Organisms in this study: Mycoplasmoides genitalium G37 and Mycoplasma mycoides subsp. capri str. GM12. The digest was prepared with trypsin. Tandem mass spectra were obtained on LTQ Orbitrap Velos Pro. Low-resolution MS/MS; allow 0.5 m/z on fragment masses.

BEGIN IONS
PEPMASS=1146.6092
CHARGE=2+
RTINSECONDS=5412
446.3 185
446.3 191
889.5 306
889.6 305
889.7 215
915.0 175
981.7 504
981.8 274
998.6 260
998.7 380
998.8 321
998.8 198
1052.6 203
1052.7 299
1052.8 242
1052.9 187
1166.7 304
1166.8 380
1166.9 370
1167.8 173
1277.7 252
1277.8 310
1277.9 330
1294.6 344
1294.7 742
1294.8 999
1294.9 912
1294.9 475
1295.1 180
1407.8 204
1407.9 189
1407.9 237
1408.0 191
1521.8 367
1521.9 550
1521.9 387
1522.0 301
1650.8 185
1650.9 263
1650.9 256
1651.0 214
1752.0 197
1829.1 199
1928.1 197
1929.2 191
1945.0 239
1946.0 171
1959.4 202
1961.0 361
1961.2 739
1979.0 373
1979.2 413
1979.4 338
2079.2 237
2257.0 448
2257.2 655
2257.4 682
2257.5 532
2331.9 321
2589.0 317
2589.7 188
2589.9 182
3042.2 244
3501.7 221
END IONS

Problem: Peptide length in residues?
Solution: Residues: 20.

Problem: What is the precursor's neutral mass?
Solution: Computed: 2291.204 Da. Method: (m/z − 1.00728) × 2.

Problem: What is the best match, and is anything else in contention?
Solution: TLVLNTENIQNYEQSVVLSK, 99%

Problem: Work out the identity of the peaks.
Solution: 446.3 [y(4)], 889.5 [y(8)], 981.7 [b(9)-NH3], 998.7 [b(9)], 1052.7 [y(9)], 1166.8 [y(10)], 1277.8 [y(11)-NH3], 1294.8 [y(11)], 1407.9 [y(12)], 1521.9 [y(13)], 1650.9 [y(14)], 1752.0 [y(15)], 1829.1 [b(16)-H2O], 1928.1 [b(17)-H2O], 1979.2 [y(17)]

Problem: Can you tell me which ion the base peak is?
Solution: m/z: 1294.8 | Ion: y(11) | Description: the last 11 residues (QNYEQSVVLSK), charge 1+